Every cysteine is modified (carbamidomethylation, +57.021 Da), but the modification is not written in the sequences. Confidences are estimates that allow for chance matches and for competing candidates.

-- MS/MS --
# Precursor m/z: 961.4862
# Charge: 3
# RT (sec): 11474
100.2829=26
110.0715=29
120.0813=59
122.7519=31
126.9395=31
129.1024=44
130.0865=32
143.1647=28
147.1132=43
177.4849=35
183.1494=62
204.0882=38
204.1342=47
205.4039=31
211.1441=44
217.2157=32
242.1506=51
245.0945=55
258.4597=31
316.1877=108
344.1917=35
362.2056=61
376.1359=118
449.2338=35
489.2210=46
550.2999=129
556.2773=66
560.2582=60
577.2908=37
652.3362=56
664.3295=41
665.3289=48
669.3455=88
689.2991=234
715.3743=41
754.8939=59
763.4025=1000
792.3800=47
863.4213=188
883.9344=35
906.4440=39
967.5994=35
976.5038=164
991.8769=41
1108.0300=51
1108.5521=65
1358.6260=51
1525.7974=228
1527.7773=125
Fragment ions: y15(2+) (763.4025), internal PM(ox)MLAE (689.2991), y15 (1525.7974), y9 (863.4213), y10 (976.5038), internal PPQNL (550.2999), internal PM(ox)M (376.1359), b6 (669.3455), b5 (556.2773), internal LP-CO (183.1494), y4 (362.2056), y6-NH3 (560.2582), y15-NH3(2+) (754.8939), b6-NH3 (652.3362), internal PM(ox) (245.0945), b2 (242.1506), y2 (204.1342), y8 (792.3800), internal LPM(ox)M (489.2210), y1-H2O (129.1024), internal LP (211.1441), y1 (147.1132), y7 (664.3295), y6 (577.2908), y5 (449.2338), y4-H2O (344.1917), y1-NH3 (130.0865)
Possible sequences:
#1 IQENALPM(ox)MLAEPPQNLIAQSQSGTGK [0.50]
#2 IQENALPMM(ox)LAEPPQNLIAQSQSGTGK [0.45]
Positional isomers that this scan does not fully resolve.
From protein: ATP-dependent RNA helicase DDX19A (DDX19A, Q9NUU7) | Taxon: Homo sapiens

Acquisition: The material is from Homo sapiens. Recorded for this sample: method: Q Exactive, LC-MS/MS. Proteolysis was carried out with trypsin. Precursor fragmentation: HCD.